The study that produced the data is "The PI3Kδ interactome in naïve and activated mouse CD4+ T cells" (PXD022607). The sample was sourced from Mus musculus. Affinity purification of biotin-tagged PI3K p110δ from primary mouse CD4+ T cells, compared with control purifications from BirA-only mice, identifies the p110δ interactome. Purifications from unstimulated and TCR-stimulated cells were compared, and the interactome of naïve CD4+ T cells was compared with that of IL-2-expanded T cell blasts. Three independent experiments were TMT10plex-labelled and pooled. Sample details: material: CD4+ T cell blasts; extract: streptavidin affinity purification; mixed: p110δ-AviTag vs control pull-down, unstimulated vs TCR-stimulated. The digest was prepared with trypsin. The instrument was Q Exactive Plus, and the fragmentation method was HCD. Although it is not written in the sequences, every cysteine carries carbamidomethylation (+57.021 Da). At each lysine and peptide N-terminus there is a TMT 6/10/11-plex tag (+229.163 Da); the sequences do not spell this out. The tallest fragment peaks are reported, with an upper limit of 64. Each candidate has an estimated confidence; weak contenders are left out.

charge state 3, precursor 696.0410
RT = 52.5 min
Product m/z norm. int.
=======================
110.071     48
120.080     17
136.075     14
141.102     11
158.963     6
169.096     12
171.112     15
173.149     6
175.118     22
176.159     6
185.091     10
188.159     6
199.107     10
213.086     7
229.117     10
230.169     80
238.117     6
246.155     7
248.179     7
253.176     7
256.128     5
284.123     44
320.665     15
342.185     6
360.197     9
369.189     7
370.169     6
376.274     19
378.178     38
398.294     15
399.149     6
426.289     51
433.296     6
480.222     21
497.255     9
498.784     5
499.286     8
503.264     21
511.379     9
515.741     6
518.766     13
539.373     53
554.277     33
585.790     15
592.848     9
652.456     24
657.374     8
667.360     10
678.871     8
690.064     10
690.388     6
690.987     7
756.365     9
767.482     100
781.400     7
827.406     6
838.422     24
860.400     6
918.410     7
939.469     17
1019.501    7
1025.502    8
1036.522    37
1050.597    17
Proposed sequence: PVILDPADPTGNLGHNAR [0.99]
Modified residues: only the fixed ones
Formula: C88[13C]4H149N26[15N]O28
Monoisotopic mass: 2085.1170 Da
Precursor mass error: -7.6 ppm
Cleavages seen: 14 of 17
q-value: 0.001
Organism: Mus musculus
Precursor neutral mass: 2085.101 Da
Order not fixed by the main ion series: P1-V2, P6-D8
Peaks accounted for: 175.118 is y1+; 246.155 is y2+; 360.197 is y3+; 497.255 is y4+; 554.277 is y5+; 667.360 is y6+; 781.400 is y7+; 838.422 is y8+; 939.469 is y9+; 1036.522 is y10+; 518.766 is y10++; 426.289 is b2+; 539.373 is b3+; 652.456 is b4+; 767.482 is b5+; 1050.597 is b8+; 342.185 is y3-H2O+; 1019.501 is y10-NH3+; 398.294 is a2+; 511.379 is a3+; 141.102 is PA-CO internal; 169.096 is PA internal; 171.112 is LG internal; 185.091 is DP-CO internal; 199.107 is PT internal; 213.086 is DP internal; 229.117 is LD internal; 238.117 is PTG-H2O internal; 256.128 is PTG internal; 284.123 is DPA internal; 370.169 is PTGN internal; 399.149 is DPAD internal; 110.071 is H immonium; 230.169 is whole tag